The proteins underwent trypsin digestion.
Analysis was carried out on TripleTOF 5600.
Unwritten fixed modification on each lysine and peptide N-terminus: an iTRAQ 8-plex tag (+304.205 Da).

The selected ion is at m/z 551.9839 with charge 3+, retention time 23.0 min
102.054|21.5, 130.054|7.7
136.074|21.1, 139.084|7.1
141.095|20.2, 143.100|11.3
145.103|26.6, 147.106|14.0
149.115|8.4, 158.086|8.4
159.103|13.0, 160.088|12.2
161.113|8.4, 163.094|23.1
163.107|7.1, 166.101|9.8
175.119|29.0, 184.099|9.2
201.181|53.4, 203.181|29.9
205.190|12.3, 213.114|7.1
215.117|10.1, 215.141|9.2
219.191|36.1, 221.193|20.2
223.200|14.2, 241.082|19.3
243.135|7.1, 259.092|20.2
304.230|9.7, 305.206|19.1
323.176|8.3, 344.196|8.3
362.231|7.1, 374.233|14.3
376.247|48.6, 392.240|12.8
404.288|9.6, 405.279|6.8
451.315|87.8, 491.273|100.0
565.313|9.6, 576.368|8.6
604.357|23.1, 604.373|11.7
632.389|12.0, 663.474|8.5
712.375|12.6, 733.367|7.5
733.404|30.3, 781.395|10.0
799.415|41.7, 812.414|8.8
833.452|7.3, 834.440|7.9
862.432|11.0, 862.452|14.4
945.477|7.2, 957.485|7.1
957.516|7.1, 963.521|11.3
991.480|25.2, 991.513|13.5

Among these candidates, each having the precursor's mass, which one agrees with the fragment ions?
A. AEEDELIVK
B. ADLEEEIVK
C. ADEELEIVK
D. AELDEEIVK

Selected: B, ADLEEEIVK. Series b and y, matched ions: 4 for A, 8 for B, 6 for C and 6 for D.

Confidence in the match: 0.99
Matched peaks:
y1	451.315
y3	663.474
b1	376.247
b2	491.273
b3	604.357
b4	733.404
b5	862.452
b6	991.480
a3	576.368
a5	834.440
imm. E	102.054